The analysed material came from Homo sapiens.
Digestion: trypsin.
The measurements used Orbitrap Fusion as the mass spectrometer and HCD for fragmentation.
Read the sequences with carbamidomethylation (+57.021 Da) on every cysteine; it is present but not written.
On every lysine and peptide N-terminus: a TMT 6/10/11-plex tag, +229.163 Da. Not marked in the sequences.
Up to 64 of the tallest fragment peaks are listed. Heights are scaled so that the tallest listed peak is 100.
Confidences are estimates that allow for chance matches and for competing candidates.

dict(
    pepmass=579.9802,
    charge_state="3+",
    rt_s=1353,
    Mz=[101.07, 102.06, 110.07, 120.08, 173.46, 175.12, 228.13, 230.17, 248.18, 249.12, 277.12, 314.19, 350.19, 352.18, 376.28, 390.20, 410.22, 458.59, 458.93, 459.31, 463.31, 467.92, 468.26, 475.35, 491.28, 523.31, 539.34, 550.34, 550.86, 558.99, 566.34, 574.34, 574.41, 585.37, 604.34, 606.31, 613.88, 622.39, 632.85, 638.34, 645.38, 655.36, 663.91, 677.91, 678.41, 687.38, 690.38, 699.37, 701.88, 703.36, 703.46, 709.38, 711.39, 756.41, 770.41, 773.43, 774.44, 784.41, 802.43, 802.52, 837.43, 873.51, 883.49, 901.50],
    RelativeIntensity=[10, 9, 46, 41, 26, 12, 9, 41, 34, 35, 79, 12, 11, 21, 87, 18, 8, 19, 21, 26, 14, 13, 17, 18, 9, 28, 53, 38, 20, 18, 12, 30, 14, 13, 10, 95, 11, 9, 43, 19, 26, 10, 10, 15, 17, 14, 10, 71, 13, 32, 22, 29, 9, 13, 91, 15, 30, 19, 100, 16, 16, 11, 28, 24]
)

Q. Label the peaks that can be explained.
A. 376.28 y1 +K, 523.31 y2 +M(+15.99), 638.34 y3 +D, 709.38 y4 +A, 837.43 y5 +Q, 491.28 b2 +FN, 606.31 b3 +D, 703.36 b4 +P, 802.43 b5 +V, 901.50 b6 +V, 459.31 y2-64, 574.34 y3-64, 645.38 y4-64, 773.43 y5-64, 410.22 y5-18(2+), 883.49 b6-18, 774.44 a5, 873.51 a6, 101.07 immonium Q, 120.08 immonium F, 230.17 tag ion

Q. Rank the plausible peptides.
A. FNDPVVQADM(+15.99)K
Conf.: confident
Also possible: n/a

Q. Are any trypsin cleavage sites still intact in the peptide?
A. Zero.

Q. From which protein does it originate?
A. Heat shock 70 kDa protein 1-like (HSPA1L, P34931), residues 80 to 90.

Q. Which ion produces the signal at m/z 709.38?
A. Peak at m/z 709.38, assigned y4: the last 4 residues (ADMK), charge 1+.